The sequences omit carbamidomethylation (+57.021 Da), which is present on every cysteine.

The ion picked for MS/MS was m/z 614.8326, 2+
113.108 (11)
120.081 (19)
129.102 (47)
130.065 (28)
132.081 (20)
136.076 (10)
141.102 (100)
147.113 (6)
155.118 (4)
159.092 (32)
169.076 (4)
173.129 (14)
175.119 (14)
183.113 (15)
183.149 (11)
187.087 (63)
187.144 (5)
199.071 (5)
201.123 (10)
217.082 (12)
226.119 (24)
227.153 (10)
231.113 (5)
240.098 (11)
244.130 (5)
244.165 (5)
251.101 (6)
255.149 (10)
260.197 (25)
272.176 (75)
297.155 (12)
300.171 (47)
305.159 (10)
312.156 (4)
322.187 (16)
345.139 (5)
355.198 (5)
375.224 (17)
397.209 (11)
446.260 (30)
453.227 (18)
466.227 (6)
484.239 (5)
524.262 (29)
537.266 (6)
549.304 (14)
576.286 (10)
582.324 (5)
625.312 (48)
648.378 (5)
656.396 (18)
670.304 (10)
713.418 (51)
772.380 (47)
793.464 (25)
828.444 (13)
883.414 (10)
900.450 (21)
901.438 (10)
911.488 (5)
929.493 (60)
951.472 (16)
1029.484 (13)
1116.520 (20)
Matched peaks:
immonium W 159.092
y2 260.197
a2 272.176
b2 300.171
y3 375.224
internal PIAD 397.209
y4 446.260
y6 656.396
y7 713.418
y8 828.444
y9-H2O 911.488
y9 929.493
Match: LWTN[Deamidated]GPIADKL (99%)
Theoretical neutral mass: 1227.6499 Da
Precursor mass error: +0.6 ppm
Matched intensity: 31%
Neutral mass: 1227.651 Da
Residues whose order the peaks leave open: L1-W2, P6-I7, K10-L11

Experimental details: The sample was obtained from Homo sapiens. The peptide ions were fragmented by HCD.